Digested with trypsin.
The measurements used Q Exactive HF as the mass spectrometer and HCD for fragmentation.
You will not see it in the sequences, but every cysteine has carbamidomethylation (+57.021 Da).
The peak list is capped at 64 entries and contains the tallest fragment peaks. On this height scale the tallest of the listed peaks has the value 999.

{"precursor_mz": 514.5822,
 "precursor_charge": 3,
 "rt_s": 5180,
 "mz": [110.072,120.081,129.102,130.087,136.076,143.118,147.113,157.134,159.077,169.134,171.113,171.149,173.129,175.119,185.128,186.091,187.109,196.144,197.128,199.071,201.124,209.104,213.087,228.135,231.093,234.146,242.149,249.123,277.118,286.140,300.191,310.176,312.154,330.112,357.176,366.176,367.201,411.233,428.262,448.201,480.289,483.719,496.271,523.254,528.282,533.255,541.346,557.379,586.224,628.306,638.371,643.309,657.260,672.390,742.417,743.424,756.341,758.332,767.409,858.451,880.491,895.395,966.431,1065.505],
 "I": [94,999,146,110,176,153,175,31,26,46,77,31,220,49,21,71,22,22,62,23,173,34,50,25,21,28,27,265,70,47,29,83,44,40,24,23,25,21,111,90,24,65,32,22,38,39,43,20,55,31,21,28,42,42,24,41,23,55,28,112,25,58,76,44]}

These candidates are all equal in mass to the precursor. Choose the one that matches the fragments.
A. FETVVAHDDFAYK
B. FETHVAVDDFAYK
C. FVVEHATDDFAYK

Option A.

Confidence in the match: 99%
Interpreted peaks:
m/z 147.113: y1
m/z 310.176: y2
m/z 528.282: y4
m/z 643.309: y5
m/z 758.332: y6
m/z 895.395: y7
m/z 448.201: y7²⁺
m/z 966.431: y8
m/z 483.719: y8²⁺
m/z 1065.505: y9
m/z 533.255: y9²⁺
m/z 277.118: b2
m/z 129.102: y1-H2O
m/z 130.087: y1-NH3
m/z 249.123: a2
m/z 143.118: int VA-CO
m/z 171.113: int VA
m/z 173.129: int TV-CO
m/z 201.124: int TV
m/z 209.104: int AH
m/z 300.191: int TVV
m/z 110.072: imm. H
m/z 120.081: imm. F
m/z 136.076: imm. Y